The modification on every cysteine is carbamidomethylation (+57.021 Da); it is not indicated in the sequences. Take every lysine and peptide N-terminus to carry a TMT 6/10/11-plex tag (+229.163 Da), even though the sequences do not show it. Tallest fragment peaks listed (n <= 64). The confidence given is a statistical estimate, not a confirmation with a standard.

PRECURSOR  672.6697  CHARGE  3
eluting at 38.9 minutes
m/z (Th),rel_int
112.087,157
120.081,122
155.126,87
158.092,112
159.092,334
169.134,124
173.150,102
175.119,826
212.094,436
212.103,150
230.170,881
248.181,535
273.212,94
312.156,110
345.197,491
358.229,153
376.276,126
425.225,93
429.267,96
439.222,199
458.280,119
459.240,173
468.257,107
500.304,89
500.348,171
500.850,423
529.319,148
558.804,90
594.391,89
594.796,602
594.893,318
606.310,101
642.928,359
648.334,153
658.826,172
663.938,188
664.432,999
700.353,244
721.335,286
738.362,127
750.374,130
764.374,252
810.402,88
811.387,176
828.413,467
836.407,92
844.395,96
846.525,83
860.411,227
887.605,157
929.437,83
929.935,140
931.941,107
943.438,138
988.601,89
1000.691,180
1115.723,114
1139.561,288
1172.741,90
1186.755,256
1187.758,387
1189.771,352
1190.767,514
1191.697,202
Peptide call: DNFDRPVDQPNWQR
Estimated probability: 99%
PTMs: only the fixed ones
Elemental formula: C85[13C]4H131N26[15N]O27
Bonds covered: 10 of 13
Explained peaks: 175.119 = y1 | 700.353 = y5 | 828.413 = y6 | 943.438 = y7 | 1139.561 = y9 | 648.334 = y10++ | 836.407 = y13++ | 345.197 = b1 | 459.240 = b2 | 606.310 = b3 | 721.335 = b4 | 439.222 = b5++ | 594.796 = b8++ | 658.826 = b9++ | 764.374 = b11++ | 158.092 = y1-NH3 | 811.387 = y6-NH3 | 860.411 = b5-NH3 | 312.156 = PVD internal | 468.257 = DRPV internal | 112.087 = imm. R-NH3 | 120.081 = imm. F | 159.092 = imm. W | 230.170 = tag ion

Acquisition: Source species: Synechococcus elongatus PCC 7942 = FACHB-805. Conditions of this sample: strain: PCC 7942; method: TMT labelling, nanoLC-MS/MS Q Exactive HF-X, HCD DDA; mixed conditions: uninduced, 2 h induced, 4 h induced degron system (3 replicates each). Protease used: trypsin.